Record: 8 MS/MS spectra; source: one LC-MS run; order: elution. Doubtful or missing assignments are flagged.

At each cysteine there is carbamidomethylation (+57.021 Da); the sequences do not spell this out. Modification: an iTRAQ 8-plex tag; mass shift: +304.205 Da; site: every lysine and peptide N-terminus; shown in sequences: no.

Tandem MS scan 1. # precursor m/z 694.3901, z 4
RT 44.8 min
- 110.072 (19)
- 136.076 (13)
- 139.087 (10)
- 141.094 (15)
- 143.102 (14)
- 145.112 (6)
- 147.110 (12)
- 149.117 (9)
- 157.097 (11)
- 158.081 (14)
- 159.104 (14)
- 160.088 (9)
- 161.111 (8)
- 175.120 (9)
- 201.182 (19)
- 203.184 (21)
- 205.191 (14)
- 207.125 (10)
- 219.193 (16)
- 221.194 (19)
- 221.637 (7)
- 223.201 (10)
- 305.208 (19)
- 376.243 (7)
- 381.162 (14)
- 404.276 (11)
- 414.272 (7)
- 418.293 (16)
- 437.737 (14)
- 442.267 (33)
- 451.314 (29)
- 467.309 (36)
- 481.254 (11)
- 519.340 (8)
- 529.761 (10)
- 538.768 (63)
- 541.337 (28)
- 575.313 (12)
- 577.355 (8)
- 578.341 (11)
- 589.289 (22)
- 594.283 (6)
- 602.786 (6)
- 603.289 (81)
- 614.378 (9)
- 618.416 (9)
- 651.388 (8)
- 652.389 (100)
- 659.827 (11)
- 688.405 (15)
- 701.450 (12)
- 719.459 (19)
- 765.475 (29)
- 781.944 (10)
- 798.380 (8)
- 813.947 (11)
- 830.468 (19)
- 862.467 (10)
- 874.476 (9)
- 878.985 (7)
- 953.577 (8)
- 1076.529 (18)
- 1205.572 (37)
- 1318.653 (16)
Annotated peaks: 451.31: y1 | 813.95: y11^2+ | 862.47: y12^2+ | 575.31: y12^3+ | 418.29: b1 | 519.34: b2 | 618.42: b3 | 719.46: b4 | 953.58: b6 | 781.94: y11-CH4SO^2+ | 830.47: y12-CH4SO^2+ | 701.45: b4-H2O | 110.07: imm(H)
Candidate: LTVTPHPPPTDTTLRPM[Oxidation]FK isolated at M+1
Confidence: tentative
Also possible: LTVTPHPPPTDTTLRP[Oxidation]MFK isolated at M+1, speculative; LTVTPHPPP[Oxidation]TDTTLRPMFK isolated at M+1, speculative
These differ only in where the modification sits.

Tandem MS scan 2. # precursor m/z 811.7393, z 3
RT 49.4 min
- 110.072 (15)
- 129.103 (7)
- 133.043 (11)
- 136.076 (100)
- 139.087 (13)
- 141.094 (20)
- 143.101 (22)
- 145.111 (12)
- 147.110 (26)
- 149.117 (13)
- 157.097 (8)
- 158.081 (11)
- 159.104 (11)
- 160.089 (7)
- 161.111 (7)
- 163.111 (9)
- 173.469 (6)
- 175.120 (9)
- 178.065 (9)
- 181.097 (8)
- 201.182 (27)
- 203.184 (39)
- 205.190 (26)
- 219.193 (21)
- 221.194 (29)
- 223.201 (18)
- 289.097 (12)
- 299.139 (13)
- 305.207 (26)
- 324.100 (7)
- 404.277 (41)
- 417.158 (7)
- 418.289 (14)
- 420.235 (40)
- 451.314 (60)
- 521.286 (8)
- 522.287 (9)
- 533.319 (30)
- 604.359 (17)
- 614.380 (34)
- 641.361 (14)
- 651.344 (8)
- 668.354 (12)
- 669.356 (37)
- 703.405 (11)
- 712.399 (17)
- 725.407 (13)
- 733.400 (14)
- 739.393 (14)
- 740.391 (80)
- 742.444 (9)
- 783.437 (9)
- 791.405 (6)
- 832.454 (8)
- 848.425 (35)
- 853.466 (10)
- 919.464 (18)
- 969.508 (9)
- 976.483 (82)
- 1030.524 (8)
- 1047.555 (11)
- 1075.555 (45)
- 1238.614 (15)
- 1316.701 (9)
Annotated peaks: 451.31: y1 | 614.38: y2 | 742.44: y3 | 1030.52: y5 | 404.28: b1 | 533.32: b2 | 604.36: b3 | 733.40: b4 | 848.43: b5 | 919.46: b6 | 976.48: b7 | 1075.56: b8 | 1238.61: b9 | 725.41: y3-NH3 | 853.47: y4-NH3 | 1047.56: a8 | 129.10: int(GV-CO) | 157.10: int(GV) | 289.10: int(CQ) | 324.10: int(YC) | 133.04: imm(C(cam)) | 136.08: imm(Y)
Candidate: VEAEDAGVYYCQQYK isolated at M+2
Confidence: firm
Also possible: n/a
Residues the ladder does not order: C11-Q12

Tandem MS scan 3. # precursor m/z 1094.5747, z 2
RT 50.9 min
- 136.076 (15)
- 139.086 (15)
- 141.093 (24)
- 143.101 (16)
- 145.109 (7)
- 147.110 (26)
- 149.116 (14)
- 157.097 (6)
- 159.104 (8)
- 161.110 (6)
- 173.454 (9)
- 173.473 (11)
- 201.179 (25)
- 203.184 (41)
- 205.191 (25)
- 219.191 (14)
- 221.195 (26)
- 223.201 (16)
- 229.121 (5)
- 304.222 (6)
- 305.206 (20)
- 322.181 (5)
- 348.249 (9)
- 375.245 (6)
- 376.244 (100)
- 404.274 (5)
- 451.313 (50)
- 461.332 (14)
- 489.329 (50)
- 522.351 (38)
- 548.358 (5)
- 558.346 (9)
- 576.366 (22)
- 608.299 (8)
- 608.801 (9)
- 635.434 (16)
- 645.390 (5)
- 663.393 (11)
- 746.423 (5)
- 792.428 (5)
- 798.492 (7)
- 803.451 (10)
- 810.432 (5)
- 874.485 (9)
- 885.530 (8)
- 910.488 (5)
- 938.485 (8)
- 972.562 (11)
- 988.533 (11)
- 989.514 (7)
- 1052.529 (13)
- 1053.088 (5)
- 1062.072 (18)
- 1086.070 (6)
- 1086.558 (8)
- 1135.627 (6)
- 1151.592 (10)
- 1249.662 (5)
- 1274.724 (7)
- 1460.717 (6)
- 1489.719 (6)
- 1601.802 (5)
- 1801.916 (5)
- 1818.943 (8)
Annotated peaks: 451.31: y1 | 522.35: y2 | 635.43: y3 | 798.49: y4 | 885.53: y5 | 972.56: y6 | 1135.63: y7 | 1249.66: y8 | 376.24: b1 | 489.33: b2 | 576.37: b3 | 663.39: b4 | 810.43: b5 | 938.49: b7 | 1052.53: b8 | 558.35: b3-H2O | 645.39: b4-H2O | 792.43: b5-H2O | 803.45: b6-CH4SO | 874.49: b7-CH4SO | 988.53: b8-CH4SO | 1151.59: b9-CH4SO | 1601.80: b13-CH4SO | 348.25: a1 | 461.33: a2 | 548.36: a3 | 910.49: a7 | 1062.07: precursor-CH4SO^2+ | 136.08: imm(Y)
Candidate: ALSSM[Oxidation]GANYSSYLAK isolated at M+1
Confidence: firm
Also possible: n/a
Protein's organism: Sus scrofa
Residues the ladder does not order: G6-A7

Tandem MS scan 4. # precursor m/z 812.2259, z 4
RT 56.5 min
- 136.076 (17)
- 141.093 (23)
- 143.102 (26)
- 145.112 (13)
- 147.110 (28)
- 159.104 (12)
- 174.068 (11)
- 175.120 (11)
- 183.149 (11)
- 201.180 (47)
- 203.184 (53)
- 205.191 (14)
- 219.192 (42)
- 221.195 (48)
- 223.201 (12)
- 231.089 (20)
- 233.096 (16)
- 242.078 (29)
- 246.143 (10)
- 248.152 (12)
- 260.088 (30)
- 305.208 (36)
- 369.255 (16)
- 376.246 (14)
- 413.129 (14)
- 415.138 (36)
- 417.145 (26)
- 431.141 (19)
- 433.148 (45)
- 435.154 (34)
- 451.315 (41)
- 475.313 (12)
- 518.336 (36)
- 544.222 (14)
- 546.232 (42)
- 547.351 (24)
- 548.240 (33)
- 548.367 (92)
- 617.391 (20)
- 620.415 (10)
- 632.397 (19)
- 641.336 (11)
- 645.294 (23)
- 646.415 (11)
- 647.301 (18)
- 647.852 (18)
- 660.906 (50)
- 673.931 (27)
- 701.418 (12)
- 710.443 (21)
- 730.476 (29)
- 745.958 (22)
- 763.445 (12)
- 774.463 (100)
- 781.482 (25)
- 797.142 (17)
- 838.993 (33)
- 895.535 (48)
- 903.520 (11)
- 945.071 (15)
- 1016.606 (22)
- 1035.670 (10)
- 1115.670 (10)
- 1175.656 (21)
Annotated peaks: 175.12: y1 | 647.85: y9^2+ | 369.26: b1^2+ | 1035.67: b4 | 518.34: b4^2+ | 617.39: b6^2+ | 673.93: b7^2+ | 730.48: b8^2+ | 136.08: imm(Y) | 305.21: whole tag
Candidate: KIGQPTLLLYVDAGPETMTKR isolated at M+2
Confidence: fair
Also possible: n/a

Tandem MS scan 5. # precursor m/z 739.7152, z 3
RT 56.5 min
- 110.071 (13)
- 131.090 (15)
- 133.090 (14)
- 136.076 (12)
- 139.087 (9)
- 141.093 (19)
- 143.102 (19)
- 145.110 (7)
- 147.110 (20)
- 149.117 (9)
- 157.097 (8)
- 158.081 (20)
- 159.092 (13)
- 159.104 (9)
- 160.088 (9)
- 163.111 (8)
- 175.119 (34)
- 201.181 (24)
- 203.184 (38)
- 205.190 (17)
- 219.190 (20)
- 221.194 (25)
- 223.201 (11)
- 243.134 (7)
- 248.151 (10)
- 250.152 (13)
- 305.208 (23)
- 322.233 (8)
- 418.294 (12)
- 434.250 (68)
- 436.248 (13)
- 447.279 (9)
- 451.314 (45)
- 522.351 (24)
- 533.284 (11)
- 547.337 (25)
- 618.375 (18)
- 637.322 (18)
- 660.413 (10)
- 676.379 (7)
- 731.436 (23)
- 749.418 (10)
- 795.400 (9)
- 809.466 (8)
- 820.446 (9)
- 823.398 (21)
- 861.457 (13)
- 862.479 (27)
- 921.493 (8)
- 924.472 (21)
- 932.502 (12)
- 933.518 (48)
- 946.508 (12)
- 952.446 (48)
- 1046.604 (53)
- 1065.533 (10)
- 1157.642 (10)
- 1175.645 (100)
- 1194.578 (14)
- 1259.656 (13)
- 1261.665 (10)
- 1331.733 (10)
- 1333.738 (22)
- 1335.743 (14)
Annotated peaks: 451.31: y1 | 522.35: y2 | 809.47: y5 | 924.47: y6 | 436.25: b1 | 637.32: b4 | 823.40: b5 | 952.45: b6 | 1065.53: b7 | 1194.58: b8 | 795.40: a5 | 159.09: imm(W) | 305.21: whole tag
Candidate: MSGGWELEVN[Deamidated]GTEAK
Confidence: good
Also possible: n/a
Precursor error: -0.3 ppm
Residues the ladder does not order: S2-G4, G11-E13

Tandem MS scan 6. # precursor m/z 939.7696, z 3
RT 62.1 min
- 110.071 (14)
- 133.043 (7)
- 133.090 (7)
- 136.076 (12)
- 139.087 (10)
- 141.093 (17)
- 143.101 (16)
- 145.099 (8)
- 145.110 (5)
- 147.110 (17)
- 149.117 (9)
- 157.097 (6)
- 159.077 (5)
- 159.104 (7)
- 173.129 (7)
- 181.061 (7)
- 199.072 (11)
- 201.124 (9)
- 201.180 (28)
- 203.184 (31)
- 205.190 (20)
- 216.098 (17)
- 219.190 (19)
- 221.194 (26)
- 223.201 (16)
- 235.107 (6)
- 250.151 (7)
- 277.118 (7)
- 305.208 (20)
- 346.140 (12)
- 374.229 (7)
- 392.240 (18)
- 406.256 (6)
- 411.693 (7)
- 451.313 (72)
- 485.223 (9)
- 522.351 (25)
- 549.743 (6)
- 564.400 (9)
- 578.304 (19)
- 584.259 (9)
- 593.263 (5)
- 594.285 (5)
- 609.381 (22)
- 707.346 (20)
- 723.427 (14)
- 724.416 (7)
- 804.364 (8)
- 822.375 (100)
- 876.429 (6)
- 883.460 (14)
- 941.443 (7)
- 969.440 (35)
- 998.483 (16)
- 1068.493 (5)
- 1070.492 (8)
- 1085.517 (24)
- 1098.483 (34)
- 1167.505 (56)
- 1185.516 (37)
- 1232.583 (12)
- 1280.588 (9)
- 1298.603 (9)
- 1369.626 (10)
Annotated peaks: 451.31: y1 | 522.35: y2 | 609.38: y3 | 723.43: y4 | 883.46: y5 | 998.48: y6 | 1085.52: y7 | 1232.58: y8 | 392.24: b1 | 578.30: b3 | 707.35: b4 | 822.38: b5 | 969.44: b6 | 1098.48: b7 | 1185.52: b8 | 1298.60: b9 | 1369.63: b10 | 1068.49: y7-NH3 | 804.36: b5-H2O | 1167.51: b8-H2O | 1280.59: b9-H2O | 941.44: a6 | 1070.49: a7 | 159.08: int(AS) | 173.13: int(SL-CO) | 201.12: int(SL) | 216.10: int(SQ) | 235.11: int(FS) | 277.12: int(FE) | 133.04: imm(C(cam))
Candidate: SGEEDFESLASQFSDCNSAK isolated at M+1
Confidence: good
Also possible: SGEEDFESLASQ[Deamidated]FSDCNSAK, speculative
The 1 Da shift has two readings: isotope or deamidation.
Protein's organism: Sus scrofa
Residues the ladder does not order: G2-E3, S11-Q12

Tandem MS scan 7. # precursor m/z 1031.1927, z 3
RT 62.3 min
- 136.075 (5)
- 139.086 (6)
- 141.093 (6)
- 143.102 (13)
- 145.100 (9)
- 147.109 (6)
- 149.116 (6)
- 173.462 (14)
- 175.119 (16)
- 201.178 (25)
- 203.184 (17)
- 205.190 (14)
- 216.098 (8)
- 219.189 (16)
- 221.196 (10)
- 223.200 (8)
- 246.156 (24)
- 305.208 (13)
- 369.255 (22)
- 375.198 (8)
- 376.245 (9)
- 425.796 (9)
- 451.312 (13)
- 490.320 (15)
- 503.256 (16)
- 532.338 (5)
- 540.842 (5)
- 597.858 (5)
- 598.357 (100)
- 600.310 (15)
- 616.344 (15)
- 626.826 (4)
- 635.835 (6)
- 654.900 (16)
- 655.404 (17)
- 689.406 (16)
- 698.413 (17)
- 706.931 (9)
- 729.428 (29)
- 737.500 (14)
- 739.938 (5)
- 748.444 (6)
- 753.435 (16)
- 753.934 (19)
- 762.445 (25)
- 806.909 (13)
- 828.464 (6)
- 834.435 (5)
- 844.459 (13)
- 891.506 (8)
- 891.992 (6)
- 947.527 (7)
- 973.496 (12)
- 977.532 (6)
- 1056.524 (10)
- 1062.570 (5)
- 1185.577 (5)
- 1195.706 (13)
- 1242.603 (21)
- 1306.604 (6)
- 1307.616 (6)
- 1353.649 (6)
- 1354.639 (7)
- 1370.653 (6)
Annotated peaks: 175.12: y1 | 246.16: y2 | 375.20: y3 | 503.26: y4 | 616.34: y5 | 729.43: y6 | 844.46: y7 | 973.50: y8 | 1306.60: y11 | 737.50: b1 | 369.26: b1^2+ | 425.80: b2^2+ | 490.32: b3^2+ | 540.84: b4^2+ | 1195.71: b5 | 598.36: b5^2+ | 654.90: b6^2+ | 698.41: b7^2+ | 762.45: b8^2+ | 891.99: b10^2+ | 1056.52: y9-CH4SO | 1185.58: y10-CH4SO | 1370.65: y12-CH4SO | 532.34: b4-NH3^2+ | 689.41: b7-H2O^2+ | 753.44: b8-H2O^2+ | 753.93: b8-NH3^2+ | 216.10: int(SQ) | 655.40: b6^2+ iso1 | 1307.62: y11 iso1
Candidate: KLETDISQMQGEM[Oxidation]EDILQEAR isolated at M+3
Confidence: good
Also possible: n/a
Residues the ladder does not order: M9-Q10, G11-M13

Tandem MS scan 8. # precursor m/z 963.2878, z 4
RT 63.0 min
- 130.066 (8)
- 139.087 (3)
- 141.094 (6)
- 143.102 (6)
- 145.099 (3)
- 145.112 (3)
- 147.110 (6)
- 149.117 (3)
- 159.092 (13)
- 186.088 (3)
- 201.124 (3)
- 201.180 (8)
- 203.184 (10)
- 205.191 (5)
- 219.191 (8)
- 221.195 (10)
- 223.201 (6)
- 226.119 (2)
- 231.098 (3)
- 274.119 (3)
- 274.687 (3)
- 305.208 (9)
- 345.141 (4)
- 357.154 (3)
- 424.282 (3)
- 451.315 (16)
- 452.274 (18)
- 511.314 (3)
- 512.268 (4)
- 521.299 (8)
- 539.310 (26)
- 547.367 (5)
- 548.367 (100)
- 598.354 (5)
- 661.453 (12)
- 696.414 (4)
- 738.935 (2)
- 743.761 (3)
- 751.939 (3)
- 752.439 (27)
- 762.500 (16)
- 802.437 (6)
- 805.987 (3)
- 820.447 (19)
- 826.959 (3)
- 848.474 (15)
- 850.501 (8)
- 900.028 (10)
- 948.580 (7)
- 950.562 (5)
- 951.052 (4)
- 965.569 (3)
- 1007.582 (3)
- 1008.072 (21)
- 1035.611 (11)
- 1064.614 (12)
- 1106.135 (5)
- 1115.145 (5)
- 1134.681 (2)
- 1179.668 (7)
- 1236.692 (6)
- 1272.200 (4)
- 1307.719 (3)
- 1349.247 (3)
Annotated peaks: 451.32: y1 | 548.37: y2 | 274.69: y2^2+ | 661.45: y3 | 762.50: y4 | 948.58: y5 | 1035.61: y6 | 1134.68: y7 | 452.27: b1 | 539.31: b2 | 820.45: b5 | 752.44: b9^2+ | 850.50: b11^2+ | 900.03: b12^2+ | 950.56: b13^2+ | 1008.07: b14^2+ | 1064.61: b15^2+ | 1115.15: b16^2+ | 1179.67: b17^2+ | 1236.69: b18^2+ | 1272.20: b19^2+ | 1307.72: b20^2+ | 521.30: b2-H2O | 802.44: b5-H2O | 1106.14: b16-H2O^2+ | 1349.25: b21-H2O^2+ | 424.28: a1 | 511.31: a2 | 186.09: int(NA) | 201.12: int(VT) | 231.10: int(TE) | 274.12: int(SW) | 345.14: int(TEN) | 512.27: int(PVVTD) | 159.09: imm(W)
Candidate: FSPPSPPGKPVVTDITENAATVSWTLPK isolated at M+1
Confidence: firm
Also possible: n/a
Residues the ladder does not order: P3-S5, P6-K9, P10-V11

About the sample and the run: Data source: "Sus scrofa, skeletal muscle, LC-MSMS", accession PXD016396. Derived from Sus scrofa domesticus. Conditions of this sample: run type: fraction series; strain: Duroc x Landrace x Large White crossbred; material: longissimus dorsi skeletal muscle; multiplexed diets: control (1.31% lysine), lysine deficiency (0.83% lysine), lysine rescue, pooled reference; fraction: 8. Protein cleavage by trypsin. Fragmentation by HCD; spectra measured on Orbitrap Fusion.